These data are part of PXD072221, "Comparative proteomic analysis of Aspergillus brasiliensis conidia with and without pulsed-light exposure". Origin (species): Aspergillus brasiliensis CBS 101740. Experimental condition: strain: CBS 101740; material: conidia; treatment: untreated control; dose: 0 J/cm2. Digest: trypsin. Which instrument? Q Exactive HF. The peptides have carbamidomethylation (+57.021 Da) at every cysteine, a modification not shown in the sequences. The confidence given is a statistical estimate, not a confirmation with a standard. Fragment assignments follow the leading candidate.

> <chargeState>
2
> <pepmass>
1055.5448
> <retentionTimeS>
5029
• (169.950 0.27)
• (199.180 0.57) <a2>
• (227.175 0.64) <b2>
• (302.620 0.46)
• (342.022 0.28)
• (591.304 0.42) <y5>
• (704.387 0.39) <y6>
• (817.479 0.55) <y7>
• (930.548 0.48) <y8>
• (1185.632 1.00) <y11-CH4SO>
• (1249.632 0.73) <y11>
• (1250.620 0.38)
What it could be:
1) LLEYDNIDGM(ox)ILLSELSR (0.90)
Modified residues: oxidation on M10 | Formula: C92H152N22O32S | Calculated monoisotopic mass: 2109.0664 Da | Error: +4.1 ppm | Matched intensity: 77% | Bond coverage: 6 of 17 | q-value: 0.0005 | Order taken from the database: E3-I7, D8-M10, S14-R18